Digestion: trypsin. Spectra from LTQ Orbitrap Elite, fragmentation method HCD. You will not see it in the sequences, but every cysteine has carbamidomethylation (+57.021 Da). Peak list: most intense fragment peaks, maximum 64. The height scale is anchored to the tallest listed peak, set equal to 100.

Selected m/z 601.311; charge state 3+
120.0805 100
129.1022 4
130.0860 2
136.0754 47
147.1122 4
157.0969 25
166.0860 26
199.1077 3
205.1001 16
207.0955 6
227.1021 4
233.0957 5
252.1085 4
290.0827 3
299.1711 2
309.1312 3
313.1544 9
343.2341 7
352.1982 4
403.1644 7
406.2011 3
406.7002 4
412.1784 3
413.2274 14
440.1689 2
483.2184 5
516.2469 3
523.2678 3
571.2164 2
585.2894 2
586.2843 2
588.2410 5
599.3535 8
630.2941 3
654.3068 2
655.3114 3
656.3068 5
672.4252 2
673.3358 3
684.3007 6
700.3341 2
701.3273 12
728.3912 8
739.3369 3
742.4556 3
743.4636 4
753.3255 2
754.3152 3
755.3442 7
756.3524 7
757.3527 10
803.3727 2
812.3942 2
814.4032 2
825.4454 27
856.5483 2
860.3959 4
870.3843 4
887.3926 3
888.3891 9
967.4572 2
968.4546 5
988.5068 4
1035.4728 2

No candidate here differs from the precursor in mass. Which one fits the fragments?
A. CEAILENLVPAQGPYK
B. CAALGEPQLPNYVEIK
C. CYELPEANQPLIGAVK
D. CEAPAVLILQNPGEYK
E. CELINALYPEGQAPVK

Candidate E. Matching b and y ions: 2 for A, 1 for B, 1 for C, 2 for D and 13 for E.

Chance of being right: 99%
Fragment assignments:
147.1122 → y1
343.2341 → y3
599.3535 → y6
728.3912 → y7
825.4454 → y8
413.2274 → y8²⁺
988.5068 → y9
290.0827 → b2
403.1644 → b3
516.2469 → b4
630.2941 → b5
701.3273 → b6
814.4032 → b7
129.1022 → y1-H2O
130.0860 → y1-NH3
684.3007 → b6-NH3
673.3358 → a6
299.1711 → int. INA
483.2184 → int. PEGQA
136.0754 → imm Y